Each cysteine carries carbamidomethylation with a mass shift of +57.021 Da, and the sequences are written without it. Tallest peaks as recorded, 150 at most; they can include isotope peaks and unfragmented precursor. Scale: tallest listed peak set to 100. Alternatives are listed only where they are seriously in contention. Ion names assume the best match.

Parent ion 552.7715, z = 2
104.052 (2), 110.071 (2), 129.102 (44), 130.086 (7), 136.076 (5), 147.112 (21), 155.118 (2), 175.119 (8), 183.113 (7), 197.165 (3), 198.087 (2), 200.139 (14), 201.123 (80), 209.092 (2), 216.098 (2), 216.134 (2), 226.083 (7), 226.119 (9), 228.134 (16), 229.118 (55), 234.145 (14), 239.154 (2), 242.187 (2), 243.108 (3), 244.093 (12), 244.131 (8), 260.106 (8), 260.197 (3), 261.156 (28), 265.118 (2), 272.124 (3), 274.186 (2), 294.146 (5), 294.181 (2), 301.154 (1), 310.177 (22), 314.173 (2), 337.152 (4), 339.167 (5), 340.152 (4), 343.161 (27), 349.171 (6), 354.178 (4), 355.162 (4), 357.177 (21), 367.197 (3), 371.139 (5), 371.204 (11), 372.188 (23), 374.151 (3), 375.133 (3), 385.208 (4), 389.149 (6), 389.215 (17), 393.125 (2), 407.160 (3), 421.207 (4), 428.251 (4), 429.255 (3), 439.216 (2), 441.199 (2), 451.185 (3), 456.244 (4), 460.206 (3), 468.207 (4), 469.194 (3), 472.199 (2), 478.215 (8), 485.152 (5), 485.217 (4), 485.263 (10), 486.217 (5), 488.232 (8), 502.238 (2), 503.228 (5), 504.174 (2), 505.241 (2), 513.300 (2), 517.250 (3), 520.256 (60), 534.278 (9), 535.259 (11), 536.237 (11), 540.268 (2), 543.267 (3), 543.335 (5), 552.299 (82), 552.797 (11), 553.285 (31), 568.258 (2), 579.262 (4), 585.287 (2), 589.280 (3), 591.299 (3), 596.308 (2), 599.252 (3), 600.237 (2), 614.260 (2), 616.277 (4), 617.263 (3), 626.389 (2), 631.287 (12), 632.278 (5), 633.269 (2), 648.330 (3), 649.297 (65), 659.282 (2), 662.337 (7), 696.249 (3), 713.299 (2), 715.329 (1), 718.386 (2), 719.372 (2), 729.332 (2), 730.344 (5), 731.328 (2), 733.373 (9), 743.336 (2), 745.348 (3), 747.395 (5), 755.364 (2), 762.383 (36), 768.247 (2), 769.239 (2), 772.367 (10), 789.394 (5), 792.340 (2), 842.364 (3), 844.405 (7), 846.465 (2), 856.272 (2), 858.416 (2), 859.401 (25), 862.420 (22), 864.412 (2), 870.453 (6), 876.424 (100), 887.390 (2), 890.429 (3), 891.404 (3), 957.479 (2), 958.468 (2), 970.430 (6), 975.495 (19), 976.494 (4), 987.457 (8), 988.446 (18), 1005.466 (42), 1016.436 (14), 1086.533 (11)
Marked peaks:
- 104.05: immonium M
- 129.10: y1-H2O
- 130.09: y1-NH3
- 147.11: y1
- 200.14: int(NL-CO)
- 201.12: a2
- 216.10: int(EN-CO)
- 226.08: int(EN-H2O)
- 228.13: int(NL)
- 229.12: b2
- 243.11: int(QN)
- 244.09: int(EN)
- 244.13: y2-NH3
- 260.11: int(MQ)
- 261.16: y2
- 339.17: int(ENL-H2O)
- 343.16: b3
- 357.18: int(ENL)
- 371.14: int(EMQ-H2O)
- 371.20: y3-H2O
- 372.19: y3-NH3
- 374.15: int(MQN)
- 389.15: int(EMQ)
- 389.22: y3
- 428.25: a4
- 439.22: b4-NH3
- 456.24: b4
- 486.22: int(ENLE)
- 520.26: y4
- 568.26: b5-NH3
- 585.29: b5
- 631.29: y5-H2O
- 649.30: y5
- 745.35: y6-NH3
- 762.38: y6
- 858.42: y7-H2O
- 859.40: y7-NH3
- 876.42: y7
- 987.46: y8-H2O
- 988.45: y8-NH3
- 1005.47: y8
Ranking:
- VENLEMQNK | confident, 99%
Modified residues: none
Elemental formula: C45H77N13O17S
Matched intensity: 58%
Cleavages seen: 8 of 8
Source protein: Uncharacterized protein (g.37650, A0A1B6GP07)
Protein positions: 100-108
Precursor neutral mass: 1103.528 Da
Order not shown by the fragments: none
Likely also present: KLEAAIEDSK (2+), giving y2 234.15, b2 242.19, y3 349.17, y4 478.22, b5 513.30, y5 591.30, b6 626.39, y6 662.34, y7 733.37, y8 862.42, b8 870.45, y9 975.50

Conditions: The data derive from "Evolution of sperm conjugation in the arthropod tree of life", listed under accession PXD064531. Experimental condition: organism: Cuerna striata; material: spermatostyles (pooled from several males); extract: SDS-PAGE gel slice, in-gel tryptic digest; fraction: gel slice 2. The sample was digested using trypsin. MS used: Orbitrap Fusion Lumos.